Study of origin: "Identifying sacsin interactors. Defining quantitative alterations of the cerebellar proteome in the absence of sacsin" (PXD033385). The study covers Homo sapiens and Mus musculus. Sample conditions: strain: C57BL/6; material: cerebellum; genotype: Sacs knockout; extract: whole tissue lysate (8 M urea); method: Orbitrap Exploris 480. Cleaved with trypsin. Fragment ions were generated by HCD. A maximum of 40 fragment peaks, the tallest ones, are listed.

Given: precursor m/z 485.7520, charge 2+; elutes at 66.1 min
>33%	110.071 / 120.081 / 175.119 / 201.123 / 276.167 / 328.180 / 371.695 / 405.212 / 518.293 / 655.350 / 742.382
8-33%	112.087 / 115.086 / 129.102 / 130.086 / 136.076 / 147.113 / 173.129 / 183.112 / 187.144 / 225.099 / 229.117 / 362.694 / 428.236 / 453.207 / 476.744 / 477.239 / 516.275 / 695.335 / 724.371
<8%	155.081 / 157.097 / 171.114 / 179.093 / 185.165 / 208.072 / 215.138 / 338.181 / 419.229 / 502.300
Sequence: DLSHIETR, probability 0.99
Mods: none | Precursor error: +1.5 ppm | Share of listed intensity explained: 78% | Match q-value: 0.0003 | Protein's organism: Mus musculus | Specificity: one end was not made by the enzyme
Ion assignments:
- imm(H), 110.07
- imm(R-NH3), 112.09
- y(1), 175.12
- a(2), 201.12
- int(SH), 225.10
- b(2), 229.12
- y(2), 276.17
- y(5)++, 328.18
- int(LSH), 338.18
- y(6)-H2O++, 362.69
- y(6)++, 371.70
- y(3), 405.21
- y(7)-H2O++, 419.23
- y(7)++, 428.24
- b(4), 453.21
- p-H2O++, 476.74
- p-NH3++, 477.24
- y(4), 518.29
- y(5), 655.35
- b(6), 695.34
- y(6)-H2O, 724.37
- y(6), 742.38